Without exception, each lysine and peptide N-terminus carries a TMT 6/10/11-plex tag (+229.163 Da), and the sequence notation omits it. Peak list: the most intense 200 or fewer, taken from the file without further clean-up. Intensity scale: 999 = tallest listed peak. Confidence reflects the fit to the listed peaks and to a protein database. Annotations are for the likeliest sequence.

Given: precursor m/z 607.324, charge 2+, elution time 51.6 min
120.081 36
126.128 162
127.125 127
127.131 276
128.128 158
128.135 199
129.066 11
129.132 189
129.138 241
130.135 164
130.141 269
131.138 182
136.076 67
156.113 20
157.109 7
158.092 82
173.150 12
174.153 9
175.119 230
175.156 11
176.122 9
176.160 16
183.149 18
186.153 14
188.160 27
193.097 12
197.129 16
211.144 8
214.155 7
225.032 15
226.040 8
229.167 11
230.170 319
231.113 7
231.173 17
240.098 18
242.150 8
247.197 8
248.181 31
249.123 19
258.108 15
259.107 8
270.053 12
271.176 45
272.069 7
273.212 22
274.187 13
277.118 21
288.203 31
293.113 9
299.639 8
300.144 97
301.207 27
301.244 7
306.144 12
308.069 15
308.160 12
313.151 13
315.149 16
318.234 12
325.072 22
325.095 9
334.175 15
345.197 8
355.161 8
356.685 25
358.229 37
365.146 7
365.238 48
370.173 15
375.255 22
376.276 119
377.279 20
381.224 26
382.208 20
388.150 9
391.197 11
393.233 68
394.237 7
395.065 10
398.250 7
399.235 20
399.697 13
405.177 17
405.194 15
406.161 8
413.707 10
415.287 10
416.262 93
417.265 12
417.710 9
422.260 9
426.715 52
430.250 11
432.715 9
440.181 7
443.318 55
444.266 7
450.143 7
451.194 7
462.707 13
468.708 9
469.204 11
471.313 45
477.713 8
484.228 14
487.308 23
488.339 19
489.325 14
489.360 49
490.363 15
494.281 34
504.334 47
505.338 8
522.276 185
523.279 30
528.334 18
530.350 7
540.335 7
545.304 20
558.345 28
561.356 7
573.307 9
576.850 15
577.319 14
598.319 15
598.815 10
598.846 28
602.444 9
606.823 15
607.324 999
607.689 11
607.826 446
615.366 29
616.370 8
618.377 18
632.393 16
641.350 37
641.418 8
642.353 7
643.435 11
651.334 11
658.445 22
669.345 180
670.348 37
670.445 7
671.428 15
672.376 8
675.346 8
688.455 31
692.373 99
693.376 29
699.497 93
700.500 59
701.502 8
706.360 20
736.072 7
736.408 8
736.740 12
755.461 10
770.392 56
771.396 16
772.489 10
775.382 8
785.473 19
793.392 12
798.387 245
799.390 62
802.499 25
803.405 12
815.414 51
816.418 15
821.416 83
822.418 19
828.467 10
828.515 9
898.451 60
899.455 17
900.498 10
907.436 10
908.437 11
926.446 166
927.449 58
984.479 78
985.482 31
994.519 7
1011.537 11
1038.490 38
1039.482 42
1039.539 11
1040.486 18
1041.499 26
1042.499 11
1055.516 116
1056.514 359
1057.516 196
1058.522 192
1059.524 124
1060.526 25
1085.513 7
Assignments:
  120.081 imm F
  126.128 reporter ion
  127.125 reporter ion
  127.131 reporter ion
  128.128 reporter ion
  128.135 reporter ion
  129.132 reporter ion
  129.138 reporter ion
  130.135 reporter ion
  130.141 reporter ion
  131.138 reporter ion
  136.076 imm Y
  157.109 y1-H2O
  158.092 y1-NH3
  175.119 y1
  176.122 y1 iso1
  230.170 cleaved tag
  231.173 cleaved tag iso1
  271.176 y2-NH3
  288.203 y2
  365.238 a1
  388.150 internal EFE-H2O
  393.233 b1
  394.237 b1 iso1
  398.250 y3-H2O
  399.235 y3-NH3
  405.177 internal FEQ
  406.161 internal EFE
  416.262 y3
  417.265 y3 iso1
  494.281 a2
  522.276 b2
  523.279 b2 iso1
  545.304 y4
  598.319 precursor-H2O(2+)
  598.815 precursor-H2O(2+) iso1
  607.324 precursor(2+)
  607.826 precursor(2+) iso1
  641.350 a3
  642.353 a3 iso1
  651.334 b3-H2O
  669.345 b3
  670.348 b3 iso1
  675.346 y5-NH3
  692.373 y5
  693.376 y5 iso1
  770.392 a4
  771.396 a4 iso1
  798.387 b4
  799.390 b4 iso1
  803.405 y6-H2O
  821.416 y6
  822.418 y6 iso1
  898.451 a5
  899.455 a5 iso1
  908.437 b5-H2O
  926.446 b5
  927.449 b5 iso1
  1011.537 a6
  1039.539 b6
Candidate sequences:
* YEFEQLR, 0.99
Chemical formula: C53[13C]4H85N12[15N]O16
Monoisotopic mass: 1212.6342 Da
Backbone bonds with an ion: 6 of 6
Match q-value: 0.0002

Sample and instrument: Origin (species): Drosophila melanogaster. Sample conditions: run type: fraction series; strain: w1118; material: thorax (skeletal muscle), male; mixed conditions: age 1 week and 8 weeks; fraction: 12. Protein cleavage by trypsin. The measurements used Orbitrap Fusion as the mass spectrometer and HCD for fragmentation.